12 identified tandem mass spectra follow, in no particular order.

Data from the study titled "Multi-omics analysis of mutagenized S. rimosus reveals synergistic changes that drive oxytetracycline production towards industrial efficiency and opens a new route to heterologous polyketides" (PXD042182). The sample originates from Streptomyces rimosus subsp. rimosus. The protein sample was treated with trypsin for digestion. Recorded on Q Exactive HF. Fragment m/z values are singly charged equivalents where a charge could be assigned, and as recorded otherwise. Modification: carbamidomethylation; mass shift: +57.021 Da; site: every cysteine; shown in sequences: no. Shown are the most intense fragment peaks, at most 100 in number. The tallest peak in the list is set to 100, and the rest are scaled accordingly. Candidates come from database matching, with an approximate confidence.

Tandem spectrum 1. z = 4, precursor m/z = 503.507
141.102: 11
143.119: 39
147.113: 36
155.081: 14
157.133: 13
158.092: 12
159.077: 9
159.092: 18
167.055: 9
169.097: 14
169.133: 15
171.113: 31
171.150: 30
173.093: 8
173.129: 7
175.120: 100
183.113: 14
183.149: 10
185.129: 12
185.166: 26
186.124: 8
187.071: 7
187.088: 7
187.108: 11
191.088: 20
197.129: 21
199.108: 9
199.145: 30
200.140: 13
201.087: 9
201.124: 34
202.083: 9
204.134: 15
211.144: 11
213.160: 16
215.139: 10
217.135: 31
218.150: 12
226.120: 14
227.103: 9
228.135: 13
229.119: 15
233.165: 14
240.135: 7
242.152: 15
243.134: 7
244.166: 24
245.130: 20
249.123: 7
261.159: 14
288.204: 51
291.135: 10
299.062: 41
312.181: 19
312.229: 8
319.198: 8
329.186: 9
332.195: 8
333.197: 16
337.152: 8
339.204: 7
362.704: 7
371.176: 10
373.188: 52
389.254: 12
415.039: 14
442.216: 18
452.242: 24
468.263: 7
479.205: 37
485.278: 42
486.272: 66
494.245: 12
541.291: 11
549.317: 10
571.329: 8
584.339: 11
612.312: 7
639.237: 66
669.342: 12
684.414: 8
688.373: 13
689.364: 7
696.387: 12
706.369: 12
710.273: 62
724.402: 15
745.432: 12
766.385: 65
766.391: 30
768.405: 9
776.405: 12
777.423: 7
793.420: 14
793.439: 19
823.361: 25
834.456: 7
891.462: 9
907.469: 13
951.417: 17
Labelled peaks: 158.092: y1-17, 175.120: y1, 200.140: a3, 228.135: b3, 288.204: y2, 669.342: b7, 766.385: y6, 768.405: b8
Assignment: AGVPCLAVLSGGYPEHDLR - 90%
Chemical formula: C88H139N25O27S | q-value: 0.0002

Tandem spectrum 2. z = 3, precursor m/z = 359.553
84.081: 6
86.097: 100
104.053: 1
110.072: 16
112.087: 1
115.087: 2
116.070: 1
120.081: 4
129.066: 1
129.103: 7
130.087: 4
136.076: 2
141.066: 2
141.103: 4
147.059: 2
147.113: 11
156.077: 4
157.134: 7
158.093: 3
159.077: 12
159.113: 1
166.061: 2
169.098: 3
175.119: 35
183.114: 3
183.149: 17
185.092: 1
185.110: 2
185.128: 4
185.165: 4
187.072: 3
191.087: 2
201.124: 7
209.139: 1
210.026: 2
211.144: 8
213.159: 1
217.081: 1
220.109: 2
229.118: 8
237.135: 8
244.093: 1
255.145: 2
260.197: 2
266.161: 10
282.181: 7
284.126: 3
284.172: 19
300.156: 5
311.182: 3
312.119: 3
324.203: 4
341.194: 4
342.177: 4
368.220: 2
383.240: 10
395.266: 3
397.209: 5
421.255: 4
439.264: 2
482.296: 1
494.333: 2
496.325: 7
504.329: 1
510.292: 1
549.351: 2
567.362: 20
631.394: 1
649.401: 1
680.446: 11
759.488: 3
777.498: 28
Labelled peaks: 84.081: imm K-17, 86.097: imm L/I, 110.072: imm H, 129.103: y1-18, 130.087: y1-17, 141.103: int(AP-28), 147.113: y1, 157.134: int(LA-28), 159.077: int(DA-28), 169.098: int(AP), 183.149: int(PL-28), 185.128: int(LA), 185.165: int(IV-28), 187.072: int(DA), 201.124: a2, 209.139: int(VH-28), 211.144: int(PL), 213.159: int(IV), 229.118: b2, 237.135: int(VH), 266.161: y2-18, 282.181: int(APL), 284.126: int(DAP), 284.172: y2, 300.156: b3, 383.240: y3, 395.266: int(PLAI), 397.209: b4, 421.255: int(AIVH), 482.296: a5, 494.333: int(PLAIV), 496.325: y4, 510.292: b5, 567.362: y5, 631.394: int(PLAIVH), 680.446: y6, 777.498: y7
Assignment: LDAPLAIVHK - 99%
Chemical formula: C50H85N13O13 | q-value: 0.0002

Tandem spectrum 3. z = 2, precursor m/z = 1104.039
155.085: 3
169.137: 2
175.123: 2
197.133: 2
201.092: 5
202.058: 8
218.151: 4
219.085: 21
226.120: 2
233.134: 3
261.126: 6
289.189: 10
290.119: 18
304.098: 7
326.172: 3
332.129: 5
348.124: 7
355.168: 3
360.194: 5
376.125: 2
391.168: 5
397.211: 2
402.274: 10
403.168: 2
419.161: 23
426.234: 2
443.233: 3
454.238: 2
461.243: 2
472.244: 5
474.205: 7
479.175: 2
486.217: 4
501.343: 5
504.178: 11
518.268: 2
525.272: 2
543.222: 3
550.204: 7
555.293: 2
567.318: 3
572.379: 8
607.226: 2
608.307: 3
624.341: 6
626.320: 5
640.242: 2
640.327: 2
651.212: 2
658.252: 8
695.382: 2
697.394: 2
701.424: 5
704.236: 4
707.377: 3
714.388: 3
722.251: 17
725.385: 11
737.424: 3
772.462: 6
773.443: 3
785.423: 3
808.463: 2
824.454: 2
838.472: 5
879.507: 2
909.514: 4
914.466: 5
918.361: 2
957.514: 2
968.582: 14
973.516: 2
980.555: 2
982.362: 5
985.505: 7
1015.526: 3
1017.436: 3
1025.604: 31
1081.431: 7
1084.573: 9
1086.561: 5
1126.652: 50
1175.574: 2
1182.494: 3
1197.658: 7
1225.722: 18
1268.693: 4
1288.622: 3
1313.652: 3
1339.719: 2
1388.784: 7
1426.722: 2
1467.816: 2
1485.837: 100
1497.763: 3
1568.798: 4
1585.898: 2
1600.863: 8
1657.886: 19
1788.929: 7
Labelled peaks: 218.151: y2, 226.120: b3-64, 261.126: int(PY), 289.189: y3, 290.119: b3, 304.098: int(MGD), 332.129: int(AEM), 348.124: int(M(+15.99)AE), 360.194: int(PYV), 391.168: a4, 397.211: int(PVAE), 402.274: y4, 419.161: b4, 461.243: int(PYVT), 501.343: y5, 518.268: int(PYVTG), 543.222: b6-64, 550.204: b5, 567.318: int(PVAEAV), 572.379: y6, 607.226: b6, 658.252: b7-64, 701.424: y7, 704.236: b7-18, 722.251: b7, 772.462: y8, 968.582: y10, 982.362: b9, 1017.436: b10-64, 1025.604: y11, 1081.431: b10, 1126.652: y12, 1182.494: b11, 1225.722: y13, 1388.784: y14, 1467.816: y15-18, 1485.837: y15, 1600.863: y16, 1657.886: y17, 1788.929: y18
Assignment: AM(+15.99)AEMGDPYVTGPVAEAVIAAK - 99%
Chemical formula: C96H155N23O32S2 | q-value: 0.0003

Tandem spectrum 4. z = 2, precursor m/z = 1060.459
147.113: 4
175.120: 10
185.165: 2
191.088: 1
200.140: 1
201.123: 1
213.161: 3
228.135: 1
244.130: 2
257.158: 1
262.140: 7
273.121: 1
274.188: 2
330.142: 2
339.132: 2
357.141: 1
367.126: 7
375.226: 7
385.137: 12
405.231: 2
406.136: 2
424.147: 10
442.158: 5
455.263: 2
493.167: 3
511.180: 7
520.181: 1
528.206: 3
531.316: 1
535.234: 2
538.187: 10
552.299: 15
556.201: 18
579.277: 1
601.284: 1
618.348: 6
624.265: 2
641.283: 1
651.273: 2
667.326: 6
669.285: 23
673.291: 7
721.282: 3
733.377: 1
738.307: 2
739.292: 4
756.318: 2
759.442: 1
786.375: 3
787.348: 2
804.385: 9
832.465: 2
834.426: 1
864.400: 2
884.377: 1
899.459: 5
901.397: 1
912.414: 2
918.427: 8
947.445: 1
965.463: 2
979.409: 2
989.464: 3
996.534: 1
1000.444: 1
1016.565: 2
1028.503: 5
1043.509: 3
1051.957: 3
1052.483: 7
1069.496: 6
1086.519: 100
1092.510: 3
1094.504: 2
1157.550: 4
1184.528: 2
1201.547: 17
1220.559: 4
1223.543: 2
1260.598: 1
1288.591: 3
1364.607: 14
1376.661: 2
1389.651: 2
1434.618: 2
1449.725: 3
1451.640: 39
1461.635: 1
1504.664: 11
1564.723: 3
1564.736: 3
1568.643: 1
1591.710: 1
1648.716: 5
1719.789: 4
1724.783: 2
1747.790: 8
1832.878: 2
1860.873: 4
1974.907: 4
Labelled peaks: 175.120: y1, 200.140: int(NI-28), 201.123: int(IS), 228.135: int(NI), 257.158: y2-17, 273.121: int(TGN), 274.188: y2, 330.142: int(GTGN), 357.141: a4, 367.126: b4-18, 385.137: b4, 405.231: y3, 424.147: b5-18, 442.158: b5, 528.206: a6, 538.187: b6-18, 552.299: y4, 556.201: b6, 601.284: y10(2+), 651.273: b7-18, 667.326: y5, 669.285: b7, 738.307: b8-18, 739.292: b8-17, 756.318: b8, 786.375: y6-18, 804.385: y6, 901.397: y7-17, 918.427: y7, 947.445: y17(2+), 989.464: y8, 1051.957: precursor-17(2+), 1069.496: y9-17, 1086.519: y9, 1184.528: y10-17, 1201.547: y10, 1364.607: y11, 1434.618: y12-17, 1451.640: y12, 1564.723: y13, 1568.643: b15
Assignment: (-17.03)-QDGTGNISYDPANHDFMVR - 99%
Chemical formula: C90H130N26O32S | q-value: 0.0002

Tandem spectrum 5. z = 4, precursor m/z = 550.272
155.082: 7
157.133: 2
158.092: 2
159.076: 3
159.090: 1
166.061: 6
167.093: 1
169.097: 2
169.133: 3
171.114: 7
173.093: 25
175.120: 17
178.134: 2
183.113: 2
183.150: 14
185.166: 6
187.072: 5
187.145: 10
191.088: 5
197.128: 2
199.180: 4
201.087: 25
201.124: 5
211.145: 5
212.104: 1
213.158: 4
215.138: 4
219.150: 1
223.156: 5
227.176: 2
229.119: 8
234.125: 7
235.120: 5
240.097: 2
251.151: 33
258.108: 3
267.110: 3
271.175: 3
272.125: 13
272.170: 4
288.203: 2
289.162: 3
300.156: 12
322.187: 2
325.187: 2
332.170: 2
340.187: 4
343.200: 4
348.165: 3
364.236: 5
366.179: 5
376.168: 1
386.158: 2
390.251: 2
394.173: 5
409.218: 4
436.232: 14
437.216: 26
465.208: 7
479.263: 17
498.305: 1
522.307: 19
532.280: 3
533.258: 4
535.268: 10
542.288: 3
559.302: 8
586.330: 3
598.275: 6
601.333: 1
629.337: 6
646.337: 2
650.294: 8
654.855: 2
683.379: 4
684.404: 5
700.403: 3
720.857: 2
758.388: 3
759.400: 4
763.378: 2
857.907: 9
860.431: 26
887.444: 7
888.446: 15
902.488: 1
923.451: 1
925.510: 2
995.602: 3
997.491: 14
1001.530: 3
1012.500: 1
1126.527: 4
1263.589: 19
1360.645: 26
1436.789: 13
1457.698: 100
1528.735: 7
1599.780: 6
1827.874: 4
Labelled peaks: 158.092: y1-17, 159.076: int(DA-28), 169.097: int(AP), 171.114: int(AV), 173.093: a2, 175.120: y1, 183.113: int(TV-18), 183.150: int(PL-28), 185.166: int(VL-28), 187.072: int(DA), 201.087: b2, 201.124: int(TV), 211.145: int(PL), 213.158: int(VL), 229.119: int(LD), 235.120: int(PH), 258.108: int(DAA), 267.110: int(HE), 272.125: b3, 300.156: int(EAV), 332.170: int(PPH), 535.268: y4, 598.275: int(PPHEH), 650.294: y5, 763.378: y6, 857.907: y15(2+), 860.431: y7, 923.451: b18-18(2+), 997.491: y8, 1126.527: y9, 1263.589: y10, 1360.645: y11, 1457.698: y12, 1528.735: y13, 1599.780: y14, 1827.874: y16
Assignment: AEAVLDAAPPHEHPLDTVCR - 99%
Chemical formula: C94H148N28O31S | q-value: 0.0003

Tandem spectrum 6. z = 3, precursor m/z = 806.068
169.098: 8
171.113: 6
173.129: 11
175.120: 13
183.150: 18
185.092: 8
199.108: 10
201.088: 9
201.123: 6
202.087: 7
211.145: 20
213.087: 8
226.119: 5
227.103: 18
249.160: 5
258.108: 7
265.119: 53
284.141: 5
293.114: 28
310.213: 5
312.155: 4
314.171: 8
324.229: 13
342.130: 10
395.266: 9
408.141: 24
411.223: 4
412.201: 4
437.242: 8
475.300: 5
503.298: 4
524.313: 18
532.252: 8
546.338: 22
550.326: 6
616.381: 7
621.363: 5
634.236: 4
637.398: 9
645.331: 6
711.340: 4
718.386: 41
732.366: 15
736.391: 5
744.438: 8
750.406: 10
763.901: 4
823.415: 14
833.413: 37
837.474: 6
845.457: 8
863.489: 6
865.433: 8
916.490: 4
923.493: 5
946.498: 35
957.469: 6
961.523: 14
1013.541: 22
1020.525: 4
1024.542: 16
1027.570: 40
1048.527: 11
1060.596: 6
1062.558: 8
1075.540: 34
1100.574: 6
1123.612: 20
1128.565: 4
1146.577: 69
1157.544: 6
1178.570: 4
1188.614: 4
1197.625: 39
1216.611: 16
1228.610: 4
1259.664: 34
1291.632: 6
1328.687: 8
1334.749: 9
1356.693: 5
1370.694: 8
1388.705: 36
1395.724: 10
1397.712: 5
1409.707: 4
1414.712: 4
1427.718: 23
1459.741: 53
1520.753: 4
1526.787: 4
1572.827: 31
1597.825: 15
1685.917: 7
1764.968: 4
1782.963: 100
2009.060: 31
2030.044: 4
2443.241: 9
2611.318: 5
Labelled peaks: 175.120: y1, 183.150: int(PL-28), 185.092: int(DP-28), 199.108: int(PE-28), 201.088: int(AE), 211.145: int(PL), 213.087: int(DP), 227.103: int(PE), 258.108: int(DAA), 265.119: a2, 293.114: b2, 314.171: int(LAE), 324.229: int(PLL), 342.130: int(EDP), 395.266: int(PLLA), 408.141: b3, 437.242: int(PEPL), 475.300: y4, 524.313: int(PLLAE), 546.338: y5, 550.326: int(PEPLL), 621.363: int(PEPLLA), 634.236: b5, 637.398: int(PLLAEI), 718.386: y7, 833.413: y8, 946.498: y9, 1075.540: y10, 1128.565: y11-18, 1146.577: y11, 1157.544: b10, 1259.664: y12, 1370.694: y13-18, 1388.705: y13, 1459.741: y14, 1572.827: y15, 1685.917: y16, 1764.968: y17-18, 1782.963: y17, 2009.060: y19
Assignment: YEDPEPLLAEIAELDGDAATKR - 99%
Chemical formula: C105H166N26O39 | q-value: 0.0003

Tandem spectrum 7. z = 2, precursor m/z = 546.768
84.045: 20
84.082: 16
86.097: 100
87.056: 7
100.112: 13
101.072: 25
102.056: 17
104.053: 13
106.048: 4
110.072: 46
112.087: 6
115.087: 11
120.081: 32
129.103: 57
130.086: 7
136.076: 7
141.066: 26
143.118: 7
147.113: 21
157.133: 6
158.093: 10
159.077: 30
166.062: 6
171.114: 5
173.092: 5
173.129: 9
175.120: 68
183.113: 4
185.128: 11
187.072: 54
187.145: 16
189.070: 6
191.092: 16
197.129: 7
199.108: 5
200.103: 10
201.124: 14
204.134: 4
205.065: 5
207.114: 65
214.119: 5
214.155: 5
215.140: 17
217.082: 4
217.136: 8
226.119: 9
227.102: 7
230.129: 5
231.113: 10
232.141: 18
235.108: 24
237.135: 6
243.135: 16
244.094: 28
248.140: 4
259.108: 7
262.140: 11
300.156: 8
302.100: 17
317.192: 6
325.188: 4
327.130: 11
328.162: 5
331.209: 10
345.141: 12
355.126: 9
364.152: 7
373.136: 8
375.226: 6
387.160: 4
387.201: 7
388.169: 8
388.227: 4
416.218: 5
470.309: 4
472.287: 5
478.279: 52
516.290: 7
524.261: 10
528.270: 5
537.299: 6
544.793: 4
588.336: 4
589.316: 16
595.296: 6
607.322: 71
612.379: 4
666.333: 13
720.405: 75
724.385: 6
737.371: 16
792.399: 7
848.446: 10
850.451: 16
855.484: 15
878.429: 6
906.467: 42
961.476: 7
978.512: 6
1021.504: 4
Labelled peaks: 84.045: imm E-18, 86.097: imm L/I, 102.056: imm E, 112.087: imm R-17, 120.081: imm F, 158.093: y1-17, 159.077: a2, 175.120: y1, 187.072: b2, 215.140: int(EL-28), 232.141: y2, 243.135: int(EL), 244.094: b3, 300.156: int(GEL), 302.100: int(DGE), 331.209: y3, 345.141: a4, 355.126: b4-18, 373.136: b4, 416.218: y7-18(2+), 478.279: y4, 589.316: y5-18, 607.322: y5, 720.405: y6, 906.467: y8, 1021.504: y9
Assignment: ADGELEFVGR - 99%
Chemical formula: C47H73N13O17 | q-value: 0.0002

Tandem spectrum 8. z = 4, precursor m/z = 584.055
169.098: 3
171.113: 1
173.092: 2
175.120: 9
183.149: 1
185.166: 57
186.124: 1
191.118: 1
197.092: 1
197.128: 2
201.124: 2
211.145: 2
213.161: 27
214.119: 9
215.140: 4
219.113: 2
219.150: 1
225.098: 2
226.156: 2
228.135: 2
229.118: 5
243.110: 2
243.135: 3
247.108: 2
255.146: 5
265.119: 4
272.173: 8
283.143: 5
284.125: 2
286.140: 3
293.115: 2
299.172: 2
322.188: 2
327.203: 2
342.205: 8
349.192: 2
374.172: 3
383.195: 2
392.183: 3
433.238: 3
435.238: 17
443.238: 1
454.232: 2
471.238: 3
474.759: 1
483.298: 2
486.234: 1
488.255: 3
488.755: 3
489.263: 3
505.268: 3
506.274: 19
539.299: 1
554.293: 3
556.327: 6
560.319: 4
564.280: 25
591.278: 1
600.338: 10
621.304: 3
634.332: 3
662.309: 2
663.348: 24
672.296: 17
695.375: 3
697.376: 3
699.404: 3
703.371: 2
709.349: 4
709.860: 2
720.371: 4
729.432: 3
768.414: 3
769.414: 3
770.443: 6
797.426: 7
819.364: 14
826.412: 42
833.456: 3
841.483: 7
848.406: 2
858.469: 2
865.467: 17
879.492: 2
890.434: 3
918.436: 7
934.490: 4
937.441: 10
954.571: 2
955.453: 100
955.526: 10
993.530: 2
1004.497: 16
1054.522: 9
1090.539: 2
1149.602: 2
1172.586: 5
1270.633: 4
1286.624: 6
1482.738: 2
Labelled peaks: 175.120: y1, 225.098: b2, 506.274: y4, 621.304: y5, 703.371: b7-18, 720.371: y6, 833.456: y7, 1004.497: b10, 1172.586: b12, 1286.624: b13, 1482.738: b15-18
Assignment: SHGRPVSPGEPANLTLVDPAYR - 90%
Chemical formula: C102H161N31O32 | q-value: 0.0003

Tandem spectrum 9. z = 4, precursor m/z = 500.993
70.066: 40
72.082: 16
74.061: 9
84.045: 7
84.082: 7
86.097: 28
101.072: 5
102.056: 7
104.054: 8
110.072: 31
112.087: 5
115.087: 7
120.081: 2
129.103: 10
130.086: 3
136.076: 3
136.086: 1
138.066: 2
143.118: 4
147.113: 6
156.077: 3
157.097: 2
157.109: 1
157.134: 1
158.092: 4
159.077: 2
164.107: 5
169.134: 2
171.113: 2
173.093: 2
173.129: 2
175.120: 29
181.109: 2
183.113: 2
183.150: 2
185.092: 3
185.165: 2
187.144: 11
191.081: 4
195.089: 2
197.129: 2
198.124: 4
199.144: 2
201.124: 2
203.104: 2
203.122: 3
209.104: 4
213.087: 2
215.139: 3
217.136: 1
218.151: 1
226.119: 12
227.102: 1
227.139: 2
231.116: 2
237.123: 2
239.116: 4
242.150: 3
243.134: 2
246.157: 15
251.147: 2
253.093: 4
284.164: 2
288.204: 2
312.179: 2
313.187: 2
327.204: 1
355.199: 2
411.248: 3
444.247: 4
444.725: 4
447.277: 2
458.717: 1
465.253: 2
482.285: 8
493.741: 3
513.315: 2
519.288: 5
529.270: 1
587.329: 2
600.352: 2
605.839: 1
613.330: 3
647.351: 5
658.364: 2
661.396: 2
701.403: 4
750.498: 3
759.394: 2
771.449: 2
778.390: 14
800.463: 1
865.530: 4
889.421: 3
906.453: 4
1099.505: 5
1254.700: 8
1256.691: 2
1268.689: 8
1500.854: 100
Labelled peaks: 72.082: imm V, 74.061: imm T, 84.045: imm E-18, 86.097: imm L/I, 102.056: imm E, 104.054: imm M, 110.072: imm H, 112.087: imm R-17, 120.081: imm F, 157.109: y1-18, 158.092: y1-17, 175.120: y1, 181.109: a2, 209.104: b2, 312.179: y2, 411.248: y3, 482.285: y4, 613.330: y5, 1099.505: b10-18
Assignment: AHGFHHLDTTAEAMAVHR - 90%
Chemical formula: C86H129N29O25S | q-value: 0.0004

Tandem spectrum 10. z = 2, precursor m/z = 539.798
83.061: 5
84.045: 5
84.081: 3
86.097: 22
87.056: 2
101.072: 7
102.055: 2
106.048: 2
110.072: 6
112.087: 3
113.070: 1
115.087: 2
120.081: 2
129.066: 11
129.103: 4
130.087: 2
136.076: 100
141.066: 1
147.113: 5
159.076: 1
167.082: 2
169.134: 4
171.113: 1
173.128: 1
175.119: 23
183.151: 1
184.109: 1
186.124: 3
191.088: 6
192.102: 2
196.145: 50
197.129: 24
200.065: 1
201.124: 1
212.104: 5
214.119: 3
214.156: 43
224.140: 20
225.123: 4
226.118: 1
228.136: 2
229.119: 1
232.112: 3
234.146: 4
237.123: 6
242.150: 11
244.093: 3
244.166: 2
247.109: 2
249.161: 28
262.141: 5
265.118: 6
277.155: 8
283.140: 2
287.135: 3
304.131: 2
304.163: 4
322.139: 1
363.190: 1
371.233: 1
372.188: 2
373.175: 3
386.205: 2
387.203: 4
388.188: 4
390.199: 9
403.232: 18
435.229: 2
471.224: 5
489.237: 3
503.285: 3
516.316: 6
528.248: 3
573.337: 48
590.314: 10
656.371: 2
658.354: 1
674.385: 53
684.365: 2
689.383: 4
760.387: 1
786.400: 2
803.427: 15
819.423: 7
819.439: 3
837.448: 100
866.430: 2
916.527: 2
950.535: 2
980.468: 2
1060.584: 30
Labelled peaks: 84.045: imm E-18, 86.097: imm L/I, 101.072: a1, 102.055: imm E, 112.087: imm R-17, 136.076: imm Y, 141.066: int(TG-18), 159.076: int(TG), 171.113: int(GI), 175.119: y1, 201.124: int(VE-28), 214.156: a2, 224.140: b2-18, 225.123: b2-17, 229.119: int(VE), 237.123: int(YT-28), 242.150: b2, 247.109: int(YT-18), 249.161: int(IY-28), 265.118: int(YT), 277.155: int(IY), 287.135: y2-17, 304.131: int(YTG-18), 304.163: y2, 322.139: int(YTG), 371.233: int(TGIV), 386.205: y3-17, 387.203: b3-18, 388.188: b3-17, 403.232: y3, 489.237: b4-17, 516.316: y4, 573.337: y5, 656.371: y6-18, 658.354: b6-18, 674.385: y6, 819.439: y7-18, 837.448: y7, 950.535: y8
Assignment: QIYTGIVER - 99%
Chemical formula: C48H79N13O15 | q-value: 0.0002

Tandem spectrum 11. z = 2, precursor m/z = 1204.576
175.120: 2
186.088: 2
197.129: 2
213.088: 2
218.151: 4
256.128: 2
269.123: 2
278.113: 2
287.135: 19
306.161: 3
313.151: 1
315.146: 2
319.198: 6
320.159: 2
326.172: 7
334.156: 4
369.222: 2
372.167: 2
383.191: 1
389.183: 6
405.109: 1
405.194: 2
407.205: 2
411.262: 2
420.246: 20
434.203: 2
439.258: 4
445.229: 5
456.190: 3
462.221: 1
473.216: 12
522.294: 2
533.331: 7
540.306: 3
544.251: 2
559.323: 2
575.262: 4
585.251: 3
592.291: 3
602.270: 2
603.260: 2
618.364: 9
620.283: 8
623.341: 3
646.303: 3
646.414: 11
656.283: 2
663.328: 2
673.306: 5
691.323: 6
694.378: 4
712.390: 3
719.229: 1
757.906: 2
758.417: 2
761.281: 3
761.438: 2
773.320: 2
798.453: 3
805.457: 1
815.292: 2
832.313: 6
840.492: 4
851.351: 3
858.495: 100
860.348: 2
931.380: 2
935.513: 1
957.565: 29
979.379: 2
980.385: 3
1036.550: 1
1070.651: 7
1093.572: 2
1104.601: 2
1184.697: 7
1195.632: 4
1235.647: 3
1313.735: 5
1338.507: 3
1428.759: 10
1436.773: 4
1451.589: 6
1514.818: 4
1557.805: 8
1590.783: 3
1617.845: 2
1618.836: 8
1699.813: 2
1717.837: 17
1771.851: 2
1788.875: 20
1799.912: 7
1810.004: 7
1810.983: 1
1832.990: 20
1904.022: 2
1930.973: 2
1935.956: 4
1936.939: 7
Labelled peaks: 186.088: int(GQ), 197.129: int(VP), 213.088: int(PD), 218.151: y2, 269.123: b3-18, 287.135: b3, 306.161: int(WF-28), 315.146: int(QW), 319.198: y3, 326.172: int(PDL), 334.156: int(WF), 372.167: int(GQW), 405.109: int(CED), 405.194: int(WFA), 420.246: y4, 439.258: int(PDLI), 456.190: b4-17, 473.216: b4, 533.331: y5, 540.306: int(PDLIT), 592.291: a5, 602.270: b5-18, 603.260: b5-17, 620.283: b5, 646.414: y6, 663.328: a6, 673.306: b6-18, 691.323: b6, 761.438: y7, 840.492: y8-18, 851.351: b7, 858.495: y8, 957.565: y9, 1070.651: y10, 1184.697: y11, 1313.735: y12, 1338.507: b11, 1428.759: y13, 1451.589: b12, 1557.805: y14, 1699.813: y15-18, 1717.837: y15, 1771.851: y16-17, 1788.875: y16, 1935.956: y17
Assignment: TGQWFACEDENIVPDLITTAK - 99%
Chemical formula: C106H162N26O36S | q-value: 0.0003

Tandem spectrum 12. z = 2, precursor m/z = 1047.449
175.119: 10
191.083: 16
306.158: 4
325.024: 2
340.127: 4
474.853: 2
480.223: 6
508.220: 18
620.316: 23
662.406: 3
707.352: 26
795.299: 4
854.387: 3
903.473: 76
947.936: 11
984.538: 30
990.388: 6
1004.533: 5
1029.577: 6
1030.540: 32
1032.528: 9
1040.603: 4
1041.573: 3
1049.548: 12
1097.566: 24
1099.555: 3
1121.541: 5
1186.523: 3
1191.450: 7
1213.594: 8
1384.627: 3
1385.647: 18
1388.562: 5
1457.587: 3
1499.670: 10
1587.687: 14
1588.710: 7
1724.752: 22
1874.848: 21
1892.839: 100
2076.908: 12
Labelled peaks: 175.119: y1, 306.158: int(PAH), 340.127: int(HSD), 480.223: a5, 508.220: b5, 620.316: y5, 707.352: y6, 903.473: y8, 1097.566: y10, 1191.450: b12, 1384.627: y13, 1499.670: y14, 1874.848: y18-17
Assignment: SDPAHSDGDDGHPVSPSFNR - 90%
Chemical formula: C86H124N28O34 | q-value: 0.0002